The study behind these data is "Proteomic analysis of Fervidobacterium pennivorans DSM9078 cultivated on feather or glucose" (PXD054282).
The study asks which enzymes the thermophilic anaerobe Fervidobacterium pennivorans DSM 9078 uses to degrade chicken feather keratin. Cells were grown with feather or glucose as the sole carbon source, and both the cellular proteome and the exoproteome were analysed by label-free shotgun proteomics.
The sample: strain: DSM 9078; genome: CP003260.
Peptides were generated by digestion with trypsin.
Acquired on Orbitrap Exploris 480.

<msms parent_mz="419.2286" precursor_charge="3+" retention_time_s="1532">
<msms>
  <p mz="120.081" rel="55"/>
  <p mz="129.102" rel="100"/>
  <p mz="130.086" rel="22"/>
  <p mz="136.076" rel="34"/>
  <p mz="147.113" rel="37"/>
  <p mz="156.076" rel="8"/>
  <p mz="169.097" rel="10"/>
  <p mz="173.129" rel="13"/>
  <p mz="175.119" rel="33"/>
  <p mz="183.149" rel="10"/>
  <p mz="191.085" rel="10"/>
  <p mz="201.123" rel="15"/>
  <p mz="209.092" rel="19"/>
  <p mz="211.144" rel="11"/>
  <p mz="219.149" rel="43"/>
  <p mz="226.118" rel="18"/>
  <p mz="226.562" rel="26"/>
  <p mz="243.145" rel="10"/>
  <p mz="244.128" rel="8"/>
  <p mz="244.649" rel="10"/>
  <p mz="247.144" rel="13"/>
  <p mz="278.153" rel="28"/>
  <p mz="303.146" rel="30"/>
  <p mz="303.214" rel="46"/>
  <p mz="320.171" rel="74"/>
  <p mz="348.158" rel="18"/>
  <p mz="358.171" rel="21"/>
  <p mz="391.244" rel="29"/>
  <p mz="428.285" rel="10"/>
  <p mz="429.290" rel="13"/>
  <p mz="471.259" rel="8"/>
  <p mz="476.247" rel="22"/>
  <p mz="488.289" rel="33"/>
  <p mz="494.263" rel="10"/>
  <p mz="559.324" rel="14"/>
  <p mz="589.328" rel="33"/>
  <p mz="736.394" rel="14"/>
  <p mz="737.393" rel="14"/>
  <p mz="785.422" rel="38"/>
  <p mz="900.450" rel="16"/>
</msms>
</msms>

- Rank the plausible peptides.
  INKDPEAPIMK
Estimated probability: 0.99
Other possibilities: none

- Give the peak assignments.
  y1 at 147.113 | y2 at 278.153 | y4 at 488.289 | y4^2+ at 244.649 | y5 at 559.324 | y7 at 785.422 | y8 at 900.450 | b4 at 471.259 | y1-18 at 129.102 | y1-17 at 130.086 | int(NKD) at 358.171

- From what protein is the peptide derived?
  Electron transfer flavoprotein, alpha subunit (Ferpe_1162, H9UCL8), residues 291 to 301.

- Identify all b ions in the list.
  b4.